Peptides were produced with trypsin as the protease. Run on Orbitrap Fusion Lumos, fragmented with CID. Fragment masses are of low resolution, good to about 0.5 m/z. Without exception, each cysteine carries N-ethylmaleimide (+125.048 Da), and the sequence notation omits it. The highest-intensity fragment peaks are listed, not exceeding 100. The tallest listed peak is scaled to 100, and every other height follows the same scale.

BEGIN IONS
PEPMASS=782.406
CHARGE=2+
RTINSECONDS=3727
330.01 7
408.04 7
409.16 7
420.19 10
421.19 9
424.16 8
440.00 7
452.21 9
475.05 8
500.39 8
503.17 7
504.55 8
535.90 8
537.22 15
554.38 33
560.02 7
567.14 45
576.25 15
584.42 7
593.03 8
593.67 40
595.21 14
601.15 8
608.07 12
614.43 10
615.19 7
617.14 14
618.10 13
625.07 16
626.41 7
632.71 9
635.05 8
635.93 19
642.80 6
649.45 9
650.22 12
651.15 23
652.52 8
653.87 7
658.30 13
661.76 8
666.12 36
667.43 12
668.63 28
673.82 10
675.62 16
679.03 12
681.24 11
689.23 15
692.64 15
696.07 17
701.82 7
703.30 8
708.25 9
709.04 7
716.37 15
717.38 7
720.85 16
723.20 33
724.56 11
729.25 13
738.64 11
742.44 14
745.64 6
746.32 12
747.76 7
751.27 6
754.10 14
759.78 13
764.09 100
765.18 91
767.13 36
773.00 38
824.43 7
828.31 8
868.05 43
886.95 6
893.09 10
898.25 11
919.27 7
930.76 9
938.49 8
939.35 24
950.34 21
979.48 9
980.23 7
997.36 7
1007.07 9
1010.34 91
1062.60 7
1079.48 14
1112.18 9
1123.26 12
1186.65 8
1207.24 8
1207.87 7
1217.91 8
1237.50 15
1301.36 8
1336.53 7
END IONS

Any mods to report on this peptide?
None to report.

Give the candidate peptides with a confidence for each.
1. VNINIAATTVDNYR, 0.99

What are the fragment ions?
* 452.21 = y3
* 567.14 = y4
* 666.12 = y5
* 767.13 = y6
* 868.05 = y7
* 939.35 = y8
* 1010.34 = y9
* 1123.26 = y10
* 1237.50 = y11
* 554.38 = b5
* 625.07 = b6
* 696.07 = b7
* 898.25 = b9
* 997.36 = b10
* 424.16 = b4-NH3
* 537.22 = b5-NH3
* 608.07 = b6-NH3
* 979.48 = b10-H2O
* 773.00 = precursor-H2O++

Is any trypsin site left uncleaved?
Count: 0.